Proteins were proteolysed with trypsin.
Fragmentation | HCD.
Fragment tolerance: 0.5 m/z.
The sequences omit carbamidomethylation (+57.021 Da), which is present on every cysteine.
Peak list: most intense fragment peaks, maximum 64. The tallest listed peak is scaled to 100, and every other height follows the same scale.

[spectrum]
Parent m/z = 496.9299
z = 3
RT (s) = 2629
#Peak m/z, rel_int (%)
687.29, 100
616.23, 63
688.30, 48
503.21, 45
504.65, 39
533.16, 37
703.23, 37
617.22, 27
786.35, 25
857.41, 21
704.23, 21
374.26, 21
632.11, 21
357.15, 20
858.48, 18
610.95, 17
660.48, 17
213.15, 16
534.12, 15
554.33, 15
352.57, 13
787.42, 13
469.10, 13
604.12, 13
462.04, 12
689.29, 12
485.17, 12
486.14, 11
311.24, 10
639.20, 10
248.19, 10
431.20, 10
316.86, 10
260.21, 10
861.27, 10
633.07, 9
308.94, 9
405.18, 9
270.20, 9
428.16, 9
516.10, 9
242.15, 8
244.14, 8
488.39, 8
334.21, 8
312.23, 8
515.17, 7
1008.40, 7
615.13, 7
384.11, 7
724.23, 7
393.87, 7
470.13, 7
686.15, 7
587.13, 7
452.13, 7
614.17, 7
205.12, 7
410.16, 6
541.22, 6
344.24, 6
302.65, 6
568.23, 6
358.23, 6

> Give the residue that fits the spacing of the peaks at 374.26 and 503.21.
Here the gap is 128.95, a match for glutamate (E) with its residue mass of 129.04.

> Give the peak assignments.
260.21: y2
344.24: y6++
352.57: b7++
357.15: y3-NH3
358.23: y3-NH3 iso1
374.26: y3
393.87: y7++
428.16: b9-H2O++
462.04: b4
503.21: y4
515.17: b5-H2O
516.10: b5-NH3
533.16: b5
534.12: b5 iso1
614.17: b6-H2O
616.23: y5
617.22: y5 iso1
632.11: b6
633.07: b6 iso1
686.15: b7-NH3
687.29: y6
688.30: y6 iso1
703.23: b7
704.23: b7 iso1
786.35: y7
787.42: y7 iso1
857.41: y8

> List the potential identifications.
  GM[Oxidation]EQAVAVAIENLK: 0.99